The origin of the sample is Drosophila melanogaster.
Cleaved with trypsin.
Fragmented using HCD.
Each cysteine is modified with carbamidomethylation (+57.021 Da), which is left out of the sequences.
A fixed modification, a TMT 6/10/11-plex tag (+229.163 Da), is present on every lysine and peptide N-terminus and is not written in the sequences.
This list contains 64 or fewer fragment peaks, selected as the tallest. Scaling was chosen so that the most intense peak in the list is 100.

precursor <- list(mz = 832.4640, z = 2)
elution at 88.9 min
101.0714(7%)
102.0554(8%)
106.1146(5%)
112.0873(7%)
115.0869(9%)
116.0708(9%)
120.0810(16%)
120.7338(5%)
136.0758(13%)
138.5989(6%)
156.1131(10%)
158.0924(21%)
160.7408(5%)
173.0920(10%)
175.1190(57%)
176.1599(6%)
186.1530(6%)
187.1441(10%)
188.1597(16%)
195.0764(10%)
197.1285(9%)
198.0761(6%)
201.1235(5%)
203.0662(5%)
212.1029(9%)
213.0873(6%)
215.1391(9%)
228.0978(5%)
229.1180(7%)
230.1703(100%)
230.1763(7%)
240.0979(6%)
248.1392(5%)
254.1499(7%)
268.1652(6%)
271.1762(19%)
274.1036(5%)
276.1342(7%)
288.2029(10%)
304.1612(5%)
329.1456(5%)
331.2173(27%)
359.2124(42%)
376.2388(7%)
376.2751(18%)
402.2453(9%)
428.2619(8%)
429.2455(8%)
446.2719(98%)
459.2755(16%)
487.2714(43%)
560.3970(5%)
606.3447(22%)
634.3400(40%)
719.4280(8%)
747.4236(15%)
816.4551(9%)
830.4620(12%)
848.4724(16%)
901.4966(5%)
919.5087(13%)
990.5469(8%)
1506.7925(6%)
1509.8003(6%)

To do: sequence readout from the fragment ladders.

The precursor at m/z 832.4640 with charge 2+ has a neutral mass of 1662.913 Da.

y series from the C-terminal end, starting value H2O + H+ (19.018):
y1 175.1190: +156.1012 = R
y2 288.2029: +113.0839 = L/I
y4 446.2719: +158.0690 = a gap consistent with A + S, or G + T
y? 816.4551: +370.1832 = residues not identified by this step
What remains between the final y ion and the whole peptide (MH+)? 847.47 = residues not identified by this step

b ions read from the N-terminal end; the starting point is a proton (1.007):
b1 359.2124: +358.2051 = E with the terminal +229.16
b2 487.2714: +128.0590 = Q
b3 634.3400: +147.0686 = F
b4 747.4236: +113.0836 = L/I
b5 848.4724: +101.0488 = T
b6 919.5087: +71.0363 = A
b7 990.5469: +71.0382 = A

Between the cleavages of b 990.5469 and y 446.2719, by the precursor mass: 228.11 = a gap consistent with D + L/I, or E + V, or M + P

So far the sequence reads EQFLTAA[228.11][158.0690]LR, with masses in place of the unread parts. Leu and Ile weigh the same, so both are written L.

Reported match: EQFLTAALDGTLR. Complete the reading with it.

LD weighs 228.111, for the gap of 228.11.
GT weighs 158.069, for the gap of 158.0690.
The peptide's calculated mass is 1662.914 Da.

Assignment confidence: 99%
Peak identities:
101.0714 → immonium Q
102.0554 → immonium E
112.0873 → immonium R-NH3
120.0810 → immonium F
158.0924 → y1-NH3
173.0920 → TA internal
175.1190 → y1
187.1441 → LT-CO internal
197.1285 → LT-H2O internal
201.1235 → LD-CO internal
215.1391 → LT internal
229.1180 → LD internal
230.1703 → tag ion
248.1392 → QF-CO internal
271.1762 → y2-NH3
274.1036 → DGT internal
276.1342 → QF internal
288.2029 → y2
331.2173 → a1
359.2124 → b1
428.2619 → y4-H2O
429.2455 → y4-NH3
446.2719 → y4
459.2755 → a2
487.2714 → b2
606.3447 → a3
634.3400 → b3
719.4280 → a4
747.4236 → b4
816.4551 → y8
830.4620 → b5-H2O
848.4724 → b5
901.4966 → b6-H2O
919.5087 → b6
990.5469 → b7